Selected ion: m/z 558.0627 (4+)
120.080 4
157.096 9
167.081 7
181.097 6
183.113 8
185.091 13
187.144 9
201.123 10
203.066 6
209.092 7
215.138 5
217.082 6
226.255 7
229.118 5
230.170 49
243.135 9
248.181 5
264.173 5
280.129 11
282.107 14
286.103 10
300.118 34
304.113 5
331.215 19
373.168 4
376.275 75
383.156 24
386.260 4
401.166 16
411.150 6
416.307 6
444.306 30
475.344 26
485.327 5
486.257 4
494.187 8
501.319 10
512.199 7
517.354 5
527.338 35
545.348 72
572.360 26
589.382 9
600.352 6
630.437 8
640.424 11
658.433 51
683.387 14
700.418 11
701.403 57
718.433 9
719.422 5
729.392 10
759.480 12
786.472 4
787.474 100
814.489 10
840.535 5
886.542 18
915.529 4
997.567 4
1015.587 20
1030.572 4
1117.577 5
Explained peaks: no ion series assigned
Plausible peptides: not identified
Measured neutral mass: 2228.222 Da

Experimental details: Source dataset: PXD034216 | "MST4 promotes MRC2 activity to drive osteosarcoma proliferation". This one is from Homo sapiens. The sample: strain: SaOS-2; material: osteosarcoma cells; tmt mix: MST4 overexpression and empty vector control, three replicates each. The digesting enzyme was trypsin. Mass spectrometer Orbitrap Fusion, fragmentation HCD.